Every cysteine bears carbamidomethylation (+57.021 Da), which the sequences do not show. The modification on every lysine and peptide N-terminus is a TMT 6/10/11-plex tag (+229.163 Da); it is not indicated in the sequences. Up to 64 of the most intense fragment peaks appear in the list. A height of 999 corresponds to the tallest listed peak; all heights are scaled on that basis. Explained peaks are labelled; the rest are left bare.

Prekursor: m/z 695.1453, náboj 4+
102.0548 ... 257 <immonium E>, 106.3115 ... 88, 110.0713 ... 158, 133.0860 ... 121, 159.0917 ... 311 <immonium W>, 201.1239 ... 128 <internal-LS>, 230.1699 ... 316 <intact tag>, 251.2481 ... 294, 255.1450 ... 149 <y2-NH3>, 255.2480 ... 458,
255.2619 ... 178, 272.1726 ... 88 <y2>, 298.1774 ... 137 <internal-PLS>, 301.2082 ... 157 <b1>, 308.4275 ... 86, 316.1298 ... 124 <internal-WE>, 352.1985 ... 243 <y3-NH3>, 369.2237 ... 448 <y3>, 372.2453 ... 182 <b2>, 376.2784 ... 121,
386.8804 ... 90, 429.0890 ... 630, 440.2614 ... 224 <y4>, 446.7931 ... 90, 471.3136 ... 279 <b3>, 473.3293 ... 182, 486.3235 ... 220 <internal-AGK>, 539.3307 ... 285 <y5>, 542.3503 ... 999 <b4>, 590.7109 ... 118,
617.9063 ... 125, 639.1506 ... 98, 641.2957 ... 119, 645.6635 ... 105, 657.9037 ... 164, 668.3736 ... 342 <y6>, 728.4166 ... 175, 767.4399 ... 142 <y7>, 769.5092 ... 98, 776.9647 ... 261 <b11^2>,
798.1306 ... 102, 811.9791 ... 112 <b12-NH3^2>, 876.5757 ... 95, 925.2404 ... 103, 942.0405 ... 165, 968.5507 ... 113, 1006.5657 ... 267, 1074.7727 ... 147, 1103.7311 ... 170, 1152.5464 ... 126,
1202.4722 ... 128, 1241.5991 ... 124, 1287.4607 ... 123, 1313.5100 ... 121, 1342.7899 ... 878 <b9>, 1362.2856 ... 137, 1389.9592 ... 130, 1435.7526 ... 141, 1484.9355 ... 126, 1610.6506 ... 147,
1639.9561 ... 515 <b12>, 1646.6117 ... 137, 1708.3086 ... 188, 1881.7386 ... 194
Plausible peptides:
* AAVAWEAGKPLSIEEVEVAPPR - almost certain, 99%
Calculated monoisotopic mass: 2776.5529 Da | Matched intensity: 51% | Bonds covered: 13 of 21 | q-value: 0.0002 | Neutral mass: 2776.552 Da | Order not shown by the fragments: W5-K9, P10-L11, I13-E15, P21-R22

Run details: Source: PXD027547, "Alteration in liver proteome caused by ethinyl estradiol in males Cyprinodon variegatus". This one is from Cyprinodon variegatus. Sample conditions: run type: fraction series; material: liver; sex: male; TMT mix: 5 ethinyl estradiol 100 ng/L pools and 5 solvent control (DMSO) pools; time: 7 days exposure. Proteins were subjected to digestion with trypsin. Tandem mass spectra were obtained on LTQ Orbitrap Elite.